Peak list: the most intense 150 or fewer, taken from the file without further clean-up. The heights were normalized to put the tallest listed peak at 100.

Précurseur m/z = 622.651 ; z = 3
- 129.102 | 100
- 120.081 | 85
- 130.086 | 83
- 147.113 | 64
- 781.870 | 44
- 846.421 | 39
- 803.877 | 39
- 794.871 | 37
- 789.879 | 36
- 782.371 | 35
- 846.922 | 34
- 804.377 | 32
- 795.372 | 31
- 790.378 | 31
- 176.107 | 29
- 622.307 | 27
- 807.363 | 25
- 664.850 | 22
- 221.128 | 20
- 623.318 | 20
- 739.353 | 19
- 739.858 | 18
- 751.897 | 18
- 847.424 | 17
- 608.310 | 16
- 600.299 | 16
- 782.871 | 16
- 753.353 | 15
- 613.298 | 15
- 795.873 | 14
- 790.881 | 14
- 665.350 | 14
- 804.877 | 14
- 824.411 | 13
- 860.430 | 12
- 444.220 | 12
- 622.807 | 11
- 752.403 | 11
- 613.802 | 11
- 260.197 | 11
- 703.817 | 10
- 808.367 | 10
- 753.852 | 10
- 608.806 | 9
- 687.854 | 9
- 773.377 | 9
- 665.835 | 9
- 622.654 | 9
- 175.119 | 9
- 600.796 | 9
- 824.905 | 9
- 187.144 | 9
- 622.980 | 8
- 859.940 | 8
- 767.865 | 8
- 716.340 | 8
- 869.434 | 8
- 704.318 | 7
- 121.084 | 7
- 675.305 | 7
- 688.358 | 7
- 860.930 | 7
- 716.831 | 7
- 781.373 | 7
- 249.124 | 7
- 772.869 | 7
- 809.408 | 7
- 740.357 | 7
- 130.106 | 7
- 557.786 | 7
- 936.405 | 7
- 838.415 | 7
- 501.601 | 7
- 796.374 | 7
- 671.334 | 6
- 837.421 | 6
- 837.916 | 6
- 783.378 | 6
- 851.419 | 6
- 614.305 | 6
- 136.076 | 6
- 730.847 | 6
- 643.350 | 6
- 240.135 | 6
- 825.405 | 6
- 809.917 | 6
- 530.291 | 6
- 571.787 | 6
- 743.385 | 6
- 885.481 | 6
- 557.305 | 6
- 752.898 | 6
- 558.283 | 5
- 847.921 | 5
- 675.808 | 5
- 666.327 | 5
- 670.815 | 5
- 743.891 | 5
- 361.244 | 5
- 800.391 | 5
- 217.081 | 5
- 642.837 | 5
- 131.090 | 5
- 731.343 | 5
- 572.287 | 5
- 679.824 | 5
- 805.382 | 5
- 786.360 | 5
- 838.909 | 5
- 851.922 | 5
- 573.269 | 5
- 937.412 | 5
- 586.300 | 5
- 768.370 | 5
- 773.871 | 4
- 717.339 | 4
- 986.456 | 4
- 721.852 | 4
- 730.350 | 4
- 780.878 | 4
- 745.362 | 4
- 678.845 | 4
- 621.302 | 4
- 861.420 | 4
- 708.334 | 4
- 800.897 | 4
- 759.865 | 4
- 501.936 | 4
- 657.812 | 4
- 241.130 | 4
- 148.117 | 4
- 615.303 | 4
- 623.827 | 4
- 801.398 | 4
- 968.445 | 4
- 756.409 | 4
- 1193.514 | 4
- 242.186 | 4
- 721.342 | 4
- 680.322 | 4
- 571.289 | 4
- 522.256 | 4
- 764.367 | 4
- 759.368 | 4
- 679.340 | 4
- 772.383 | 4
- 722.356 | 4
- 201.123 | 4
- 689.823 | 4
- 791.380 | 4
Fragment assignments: 147.11 is y(1) | 260.20 is y(2) | 361.24 is y(3) | 530.29 is y(9)^2 | 751.90 is y(13)^2 | 501.60 is y(13)^3 | 809.41 is y(14)^2 | 859.94 is y(15)^2 | 249.12 is b(2) | 807.36 is b(7) | 936.41 is b(8) | 1193.51 is b(10) | 675.31 is b(11)^2 | 703.82 is b(12)^2 | 753.35 is b(13)^2 | 803.88 is b(14)^2 | 129.10 is y(1)-H2O | 130.09 is y(1)-NH3 | 242.19 is y(2)-H2O | 743.39 is y(13)-NH3^2 | 794.87 is b(14)-H2O^2 | 851.42 is b(15)-H2O^2 | 221.13 is a(2) | 622.65 is p^3 | 201.12 is VT internal | 217.08 is TD internal | 444.22 is DTRA internal | 120.08 is imm(F) | 121.08 is imm(F) 13C | 130.11 is y(1)-H2O 13C | 131.09 is y(1)-NH3 13C | 148.12 is y(1) 13C | 501.94 is y(13)^3 13C | 675.81 is b(11)^2 13C | 704.32 is b(12)^2 13C | 743.89 is y(13)-NH3^2 13C | 752.40 is y(13)^2 13C | 753.85 is b(13)^2 13C | 795.37 is b(14)-H2O^2 13C | 795.87 is b(14)-H2O^2 13C2 | 796.37 is b(14)-H2O^2 13C3 | 804.38 is b(14)^2 13C | 804.88 is b(14)^2 13C2 | 805.38 is b(14)^2 13C3 | 808.37 is b(7) 13C | 851.92 is b(15)-H2O^2 13C | 937.41 is b(8) 13C
Call: FTDTRADEQERGVTIK
Confidence in the match: firm, 99%
Mods: none
Matched intensity: 46%
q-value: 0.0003
Neutral mass: 1864.931 Da
Order taken from the database: T4-D7, Q9-E10

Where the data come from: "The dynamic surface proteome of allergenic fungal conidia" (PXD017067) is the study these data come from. Sample conditions: organism: Alternaria alternata; material: resting conidia. Proteins were cut into peptides with trypsin. Which instrument? Q Exactive.